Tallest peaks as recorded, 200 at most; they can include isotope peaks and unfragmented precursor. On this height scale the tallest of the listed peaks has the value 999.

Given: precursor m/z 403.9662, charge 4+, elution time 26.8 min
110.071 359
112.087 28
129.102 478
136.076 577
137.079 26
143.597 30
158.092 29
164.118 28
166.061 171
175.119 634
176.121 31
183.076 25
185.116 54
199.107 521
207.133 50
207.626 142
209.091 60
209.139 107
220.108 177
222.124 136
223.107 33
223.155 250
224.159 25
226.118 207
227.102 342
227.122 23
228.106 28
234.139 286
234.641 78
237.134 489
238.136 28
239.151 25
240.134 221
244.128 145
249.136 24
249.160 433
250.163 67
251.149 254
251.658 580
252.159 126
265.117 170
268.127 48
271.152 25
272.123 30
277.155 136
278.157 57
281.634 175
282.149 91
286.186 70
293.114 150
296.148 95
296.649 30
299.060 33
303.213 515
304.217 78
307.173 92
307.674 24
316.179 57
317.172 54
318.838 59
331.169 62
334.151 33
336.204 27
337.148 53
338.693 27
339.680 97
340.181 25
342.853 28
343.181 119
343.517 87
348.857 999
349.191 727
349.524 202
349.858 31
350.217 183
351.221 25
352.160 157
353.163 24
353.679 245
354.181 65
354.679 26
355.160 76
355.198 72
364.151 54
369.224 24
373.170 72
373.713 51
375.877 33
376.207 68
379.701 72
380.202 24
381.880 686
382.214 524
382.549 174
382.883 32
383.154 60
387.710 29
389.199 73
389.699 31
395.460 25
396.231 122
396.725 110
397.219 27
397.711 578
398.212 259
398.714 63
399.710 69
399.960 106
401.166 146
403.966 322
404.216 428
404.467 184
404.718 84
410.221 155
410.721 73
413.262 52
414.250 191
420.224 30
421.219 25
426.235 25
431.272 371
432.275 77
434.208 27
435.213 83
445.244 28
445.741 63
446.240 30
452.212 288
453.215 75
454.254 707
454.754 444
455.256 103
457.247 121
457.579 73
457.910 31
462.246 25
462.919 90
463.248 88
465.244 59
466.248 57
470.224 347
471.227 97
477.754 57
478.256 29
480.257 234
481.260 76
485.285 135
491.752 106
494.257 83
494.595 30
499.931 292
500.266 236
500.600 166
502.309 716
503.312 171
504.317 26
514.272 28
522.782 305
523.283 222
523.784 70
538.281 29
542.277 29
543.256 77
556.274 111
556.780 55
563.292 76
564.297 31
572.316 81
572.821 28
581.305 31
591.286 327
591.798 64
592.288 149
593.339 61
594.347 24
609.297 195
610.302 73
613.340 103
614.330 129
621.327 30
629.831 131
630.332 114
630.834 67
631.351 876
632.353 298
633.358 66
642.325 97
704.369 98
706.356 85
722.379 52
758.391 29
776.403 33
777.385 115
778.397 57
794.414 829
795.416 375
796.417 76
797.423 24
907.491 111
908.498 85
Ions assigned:
y(1): 175.119
y(2): 303.213
y(3): 431.272
y(4): 502.309
y(4)²⁺: 251.658
y(5): 631.351
y(5)²⁺: 316.179
y(6): 794.414
y(6)²⁺: 397.711
y(7): 907.491
y(7)²⁺: 454.254
y(8)²⁺: 522.782
y(8)³⁺: 348.857
y(9)²⁺: 572.316
y(9)³⁺: 381.880
y(10)²⁺: 629.831
y(10)³⁺: 420.224
y(11)³⁺: 462.919
y(12)²⁺: 758.391
y(12)⁴⁺: 379.701
b(2): 227.102
b(3): 355.198
b(4): 470.224
b(6): 706.356
b(6)²⁺: 353.679
b(7)²⁺: 410.221
b(8)²⁺: 491.752
b(9)²⁺: 556.274
b(10)²⁺: 591.798
y(1)-NH3: 158.092
y(2)-NH3: 286.186
y(2)-NH3²⁺: 143.597
y(3)-H2O: 413.262
y(3)-NH3: 414.250
y(3)-NH3²⁺: 207.626
y(4)-NH3: 485.285
y(5)-H2O: 613.340
y(5)-NH3: 614.330
y(5)-H2O²⁺: 307.173
y(6)-H2O: 776.403
y(6)-NH3: 777.385
y(6)-NH3²⁺: 389.199
y(7)-H2O²⁺: 445.244
y(7)-NH3²⁺: 445.741
y(8)-NH3²⁺: 514.272
b(2)-H2O: 209.091
b(4)-H2O: 452.212
a(2): 199.107
precursor-NH3⁴⁺: 399.710
precursor⁴⁺: 403.966
precursor³⁺: 538.281
int. VH-CO: 209.139
int. HI-CO: 223.155
int. VH: 237.134
int. KD: 244.128
int. IY-CO: 249.160
int. HI: 251.149
int. YE-CO: 265.117
int. IY: 277.155
int. YE: 293.114
int. VHI: 350.217
int. DVH: 352.160
int. EKD-H2O: 355.160
int. YEA: 364.151
int. EKD: 373.170
int. DVHI: 465.244
int. KDVH: 480.257
int. HIYE: 543.256
imm H: 110.071
imm R-NH3: 112.087
imm Y: 136.076
imm Y iso1: 137.079
y(1) iso1: 176.121
int. HI-CO iso1: 224.159
b(2) iso1: 228.106
int. VH iso1: 238.136
int. IY-CO iso1: 250.163
y(4)²⁺ iso1: 252.159
int. IY iso1: 278.157
y(2) iso1: 304.217
y(5)-H2O²⁺ iso1: 307.674
y(8)³⁺ iso1: 349.191
y(8)³⁺ iso2: 349.524
y(8)³⁺ iso3: 349.858
int. VHI iso1: 351.221
int. DVH iso1: 353.163
b(6)²⁺ iso1: 354.181
b(6)²⁺ iso2: 354.679
y(9)³⁺ iso1: 382.214
y(9)³⁺ iso2: 382.549
y(9)³⁺ iso3: 382.883
y(6)-NH3²⁺ iso1: 389.699
y(6)²⁺ iso1: 398.212
y(6)²⁺ iso2: 398.714
precursor-NH3⁴⁺ iso1: 399.960
precursor⁴⁺ iso1: 404.216
precursor⁴⁺ iso2: 404.467
precursor⁴⁺ iso3: 404.718
b(7)²⁺ iso1: 410.721
y(3) iso1: 432.275
y(7)-NH3²⁺ iso1: 446.240
b(4)-H2O iso1: 453.215
y(7)²⁺ iso1: 454.754
y(7)²⁺ iso2: 455.256
b(4) iso1: 471.227
int. KDVH iso1: 481.260
y(4) iso1: 503.312
y(4) iso2: 504.317
y(8)²⁺ iso1: 523.283
y(8)²⁺ iso2: 523.784
b(9)²⁺ iso1: 556.780
y(9)²⁺ iso1: 572.821
y(10)²⁺ iso1: 630.332
y(10)²⁺ iso2: 630.834
y(5) iso1: 632.353
y(5) iso2: 633.358
y(6) iso1: 795.416
y(6) iso2: 796.417
y(6) iso3: 797.423
y(7) iso1: 908.498
What it could be:
  PEKDVHIYEAQKR: 0.99
Calculated monoisotopic mass: 1611.8369 Da | Precursor error: -0.7 ppm | Share of listed intensity explained: 77% | Protein match: Protein N-lysine methyltransferase METTL21A (METTL21A, Q8WXB1) | Position in protein: 200-212 | Species: Homo sapiens | Residues the ladder does not order: none

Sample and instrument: Biological source: Homo sapiens. The spectra were recorded with HCD fragmentation.